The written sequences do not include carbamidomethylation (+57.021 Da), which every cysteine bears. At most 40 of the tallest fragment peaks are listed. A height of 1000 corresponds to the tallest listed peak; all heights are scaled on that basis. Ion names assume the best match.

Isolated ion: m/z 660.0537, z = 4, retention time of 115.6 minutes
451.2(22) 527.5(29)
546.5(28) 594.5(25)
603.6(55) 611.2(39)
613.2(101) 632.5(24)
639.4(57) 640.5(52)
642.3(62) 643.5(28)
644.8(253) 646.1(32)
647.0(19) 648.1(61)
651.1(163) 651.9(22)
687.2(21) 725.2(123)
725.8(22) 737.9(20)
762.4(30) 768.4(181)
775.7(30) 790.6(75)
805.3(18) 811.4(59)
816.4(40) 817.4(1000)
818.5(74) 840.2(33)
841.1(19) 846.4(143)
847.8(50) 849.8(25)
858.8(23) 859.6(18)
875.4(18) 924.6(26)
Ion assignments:
451.2  y3 +FER
816.4  y6 +YSD
725.2  y17 3+
768.4  y18 3+ +E
817.4  y19 3+ +F
846.4  y20 3+ +S
Sequence: TSFENVEHNPYLDKFYSDFER 99%
PTMs: none | Elemental formula: C120H165N29O39 | Matched intensity: 48% | Protein: Uncharacterized protein (NWMN_0518, A0A0H3K765) | Neutral mass: 2636.186 Da

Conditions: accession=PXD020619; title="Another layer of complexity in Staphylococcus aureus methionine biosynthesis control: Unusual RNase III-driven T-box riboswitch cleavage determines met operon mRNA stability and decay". Species: Staphylococcus aureus subsp. aureus str. Newman. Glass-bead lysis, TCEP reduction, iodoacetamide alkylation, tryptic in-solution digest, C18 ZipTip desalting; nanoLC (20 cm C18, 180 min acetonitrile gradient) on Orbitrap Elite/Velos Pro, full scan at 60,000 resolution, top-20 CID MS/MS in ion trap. Cleavage enzyme: trypsin. MS2 fragmentation method: CID. MS2 resolution: low (0.5 m/z tolerance).